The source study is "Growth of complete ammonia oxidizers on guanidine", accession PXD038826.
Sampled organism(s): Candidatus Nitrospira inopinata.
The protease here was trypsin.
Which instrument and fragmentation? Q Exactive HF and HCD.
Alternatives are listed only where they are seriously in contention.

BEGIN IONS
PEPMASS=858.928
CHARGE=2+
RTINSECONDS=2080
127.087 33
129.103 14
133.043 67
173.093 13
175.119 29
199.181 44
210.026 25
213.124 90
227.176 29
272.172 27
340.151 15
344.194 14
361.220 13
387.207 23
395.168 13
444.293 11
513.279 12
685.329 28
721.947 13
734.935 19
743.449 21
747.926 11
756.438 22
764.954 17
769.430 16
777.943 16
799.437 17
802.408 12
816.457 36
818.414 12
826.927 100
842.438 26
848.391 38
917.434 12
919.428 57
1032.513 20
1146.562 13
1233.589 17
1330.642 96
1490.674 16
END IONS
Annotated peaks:
133.043	imm. C(cam)
199.181	a2
213.124	y2
227.176	b2
387.207	b3
513.279	y5
685.329	b6
848.391	y8
919.428	y9
1032.513	b9
1146.562	y11
1233.589	y12
1330.642	y13
1490.674	y14
Assignment: LIC(+57.02)PSNLAYGDRGSPP (prob. 0.99)
Modified residues: carbamidomethylation on C3 | Intensity explained: 50% | Backbone bonds with an ion: 10 of 15 | Specificity: one end was not made by the enzyme